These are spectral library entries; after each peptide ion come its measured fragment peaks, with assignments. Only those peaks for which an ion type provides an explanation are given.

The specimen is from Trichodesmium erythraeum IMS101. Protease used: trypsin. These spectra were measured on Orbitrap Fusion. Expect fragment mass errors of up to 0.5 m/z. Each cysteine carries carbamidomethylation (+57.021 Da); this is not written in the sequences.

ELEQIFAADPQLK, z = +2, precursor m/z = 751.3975
147.09	21	y(1)
215.13	64	a(2)
225.08	20	b(2)-H2O
243.05	48	b(2)
354.17	28	b(3)-H2O
371.18	28	y(3)-NH3
372.25	28	b(3)
388.20	26	y(3)
482.13	31	b(4)-H2O
485.23	100	y(4)
600.32	21	y(5)
687.26	47	y(12)^2
889.35	40	y(8)
1002.47	21	y(9)
Est. probability: 99%

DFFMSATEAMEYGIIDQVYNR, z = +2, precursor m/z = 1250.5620
175.08	17	y(1)
235.14	47	a(2)
263.00	100	b(2)
289.12	58	y(2)
410.13	66	b(3)
435.17	20	y(3)-NH3
452.22	44	y(3)
541.18	32	b(4)
679.30	84	y(5)
680.36	31	y(5) 13C
794.36	35	y(6)
907.36	86	y(7)
908.51	16	y(7) 13C
982.37	24	b(9)-H2O
1000.33	24	b(9)
1020.58	20	y(8)
1077.53	78	y(9)
1078.50	39	y(9) 13C
1240.57	72	y(10)
1369.66	53	y(11)
1370.67	30	y(11) 13C
1500.62	28	y(12)
1501.67	32	y(12) 13C
1571.70	56	y(13)
1572.78	35	y(13) 13C
Est. probability: 99%

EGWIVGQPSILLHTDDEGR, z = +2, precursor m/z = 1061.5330
232.05	18	y(2)
355.15	26	b(3)-H2O
361.09	30	y(3)
373.15	100	b(3)
468.17	23	b(4)-H2O
476.21	18	y(4)
486.21	17	b(4)
567.20	22	b(5)-H2O
574.23	18	y(5)-NH3
829.27	43	y(7)
830.38	24	y(7) 13C
942.45	20	y(8)
1055.46	49	y(9)
1255.59	21	y(11)
1352.57	92	y(12)
1353.67	95	y(12) 13C
1537.70	33	y(14)
Est. probability: 99%